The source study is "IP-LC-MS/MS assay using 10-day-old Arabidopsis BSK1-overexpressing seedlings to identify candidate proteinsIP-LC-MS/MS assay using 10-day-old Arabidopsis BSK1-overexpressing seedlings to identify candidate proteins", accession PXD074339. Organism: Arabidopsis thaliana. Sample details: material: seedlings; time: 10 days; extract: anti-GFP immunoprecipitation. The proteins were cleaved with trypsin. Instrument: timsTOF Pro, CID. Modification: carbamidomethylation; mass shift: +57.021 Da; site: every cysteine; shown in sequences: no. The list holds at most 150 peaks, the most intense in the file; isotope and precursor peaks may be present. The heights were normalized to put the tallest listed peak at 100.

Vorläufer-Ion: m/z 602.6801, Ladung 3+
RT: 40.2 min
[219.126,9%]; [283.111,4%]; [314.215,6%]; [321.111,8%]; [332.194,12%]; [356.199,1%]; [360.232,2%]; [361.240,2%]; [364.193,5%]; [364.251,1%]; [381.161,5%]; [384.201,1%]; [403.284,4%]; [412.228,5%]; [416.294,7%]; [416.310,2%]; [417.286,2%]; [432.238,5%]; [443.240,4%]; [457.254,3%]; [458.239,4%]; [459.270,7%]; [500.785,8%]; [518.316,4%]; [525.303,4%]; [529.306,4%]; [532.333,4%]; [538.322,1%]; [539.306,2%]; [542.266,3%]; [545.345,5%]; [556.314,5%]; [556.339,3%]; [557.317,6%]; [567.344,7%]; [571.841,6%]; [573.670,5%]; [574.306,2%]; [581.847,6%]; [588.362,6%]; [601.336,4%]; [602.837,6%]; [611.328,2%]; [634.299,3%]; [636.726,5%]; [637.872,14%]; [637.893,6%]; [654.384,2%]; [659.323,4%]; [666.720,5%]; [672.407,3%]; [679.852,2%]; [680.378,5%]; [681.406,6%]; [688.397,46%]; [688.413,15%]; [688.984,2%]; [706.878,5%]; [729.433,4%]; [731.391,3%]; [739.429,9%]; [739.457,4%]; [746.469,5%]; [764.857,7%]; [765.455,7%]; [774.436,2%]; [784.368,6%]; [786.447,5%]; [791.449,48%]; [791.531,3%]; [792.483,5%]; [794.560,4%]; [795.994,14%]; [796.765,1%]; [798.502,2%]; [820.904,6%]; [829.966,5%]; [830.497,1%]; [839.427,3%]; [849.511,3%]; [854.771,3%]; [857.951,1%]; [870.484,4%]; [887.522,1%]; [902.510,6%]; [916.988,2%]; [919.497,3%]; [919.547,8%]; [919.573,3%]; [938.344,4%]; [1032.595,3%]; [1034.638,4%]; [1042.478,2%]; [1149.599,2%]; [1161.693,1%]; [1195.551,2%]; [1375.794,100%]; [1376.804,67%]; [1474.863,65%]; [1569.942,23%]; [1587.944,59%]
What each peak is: y3 416.310, y6 791.449, y7 919.547, y10++ 637.872, y11 1375.794, y11++ 688.397, y12 1474.863, y13 1587.944, b3 332.194, b7 774.436, b8 887.522, y7-NH3 902.510, y9-H2O++ 571.841, y13-H2O 1569.942, b8-NH3 870.484, internal NQL 356.199, internal FLV 360.232, y11 M+1 1376.804
Proposed sequence: AFLVTNQLKPYDKLR (99%)
Formula: C84H136N22O22 | Monoisotopic mass: 1805.0200 Da | Matched intensity: 57% | Bonds covered: 8 of 14 | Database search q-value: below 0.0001 | Residues the ladder does not order: A1-F2, N6-Q7, P10-D12, K13-R15